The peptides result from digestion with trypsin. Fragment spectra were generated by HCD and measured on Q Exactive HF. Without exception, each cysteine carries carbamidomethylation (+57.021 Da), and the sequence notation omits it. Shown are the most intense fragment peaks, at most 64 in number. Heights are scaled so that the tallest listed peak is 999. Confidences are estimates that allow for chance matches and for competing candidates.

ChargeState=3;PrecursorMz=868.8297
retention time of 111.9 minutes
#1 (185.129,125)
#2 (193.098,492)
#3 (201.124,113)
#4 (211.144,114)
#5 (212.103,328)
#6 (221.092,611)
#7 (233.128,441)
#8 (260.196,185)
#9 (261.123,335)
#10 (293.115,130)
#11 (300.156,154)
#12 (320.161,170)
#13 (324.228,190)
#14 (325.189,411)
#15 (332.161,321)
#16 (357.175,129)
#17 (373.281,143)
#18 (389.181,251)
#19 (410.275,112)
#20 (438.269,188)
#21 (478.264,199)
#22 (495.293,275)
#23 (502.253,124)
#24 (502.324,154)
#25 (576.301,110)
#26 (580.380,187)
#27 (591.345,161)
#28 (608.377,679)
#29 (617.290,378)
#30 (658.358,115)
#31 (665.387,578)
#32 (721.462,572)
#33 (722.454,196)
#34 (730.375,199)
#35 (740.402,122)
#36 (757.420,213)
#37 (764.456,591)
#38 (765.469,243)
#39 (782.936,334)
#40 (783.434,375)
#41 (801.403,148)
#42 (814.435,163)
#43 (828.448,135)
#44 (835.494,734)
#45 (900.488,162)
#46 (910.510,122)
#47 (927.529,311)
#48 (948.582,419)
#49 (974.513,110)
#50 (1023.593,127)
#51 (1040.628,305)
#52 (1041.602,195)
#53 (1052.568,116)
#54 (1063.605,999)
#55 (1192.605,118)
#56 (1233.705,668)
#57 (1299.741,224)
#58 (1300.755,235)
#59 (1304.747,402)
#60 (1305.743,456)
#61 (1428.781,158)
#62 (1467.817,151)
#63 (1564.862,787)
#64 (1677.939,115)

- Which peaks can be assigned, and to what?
  260.196 [y2]; 373.281 [y3]; 502.324 [y4]; 665.387 [y5]; 764.456 [y6]; 835.494 [y7]; 948.582 [y8]; 1063.605 [y9]; 1233.705 [y11]; 1304.747 [y12]; 1467.817 [y13]; 1564.862 [y14]; 782.936 [y14++]; 1677.939 [y15]; 221.092 [b2]; 320.161 [b3]; 757.420 [b7]; 927.529 [b9]; 1428.781 [b14]; 740.402 [b7-NH3]; 910.510 [b9-NH3]; 1023.593 [b10-NH3]; 193.098 [a2]; 185.129 [LA internal]; 211.144 [IP internal]; 212.103 [PN internal]; 233.128 [PY-CO internal]; 261.123 [PY internal]; 293.115 [YE internal]; 300.156 [DLA internal]; 324.228 [IIP internal]; 325.189 [PNL internal]; 332.161 [PYA internal]; 357.175 [AGID internal]; 389.181 [PYAG internal]; 438.269 [PNLL internal]; 495.293 [PNLLG internal]; 608.377 [PNLLGI internal]; 617.290 [PYAGID internal]; 783.434 [y14++ isotope]; 1305.743 [y12 isotope]

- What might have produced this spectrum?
  - GYVPNLLGIIPYAGIDLAVYELLK (99%)

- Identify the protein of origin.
  Mitochondrial adenyl nucleotide antiporter SLC25A24 (SLC25A24, Q6NUK1), residues 346 to 369.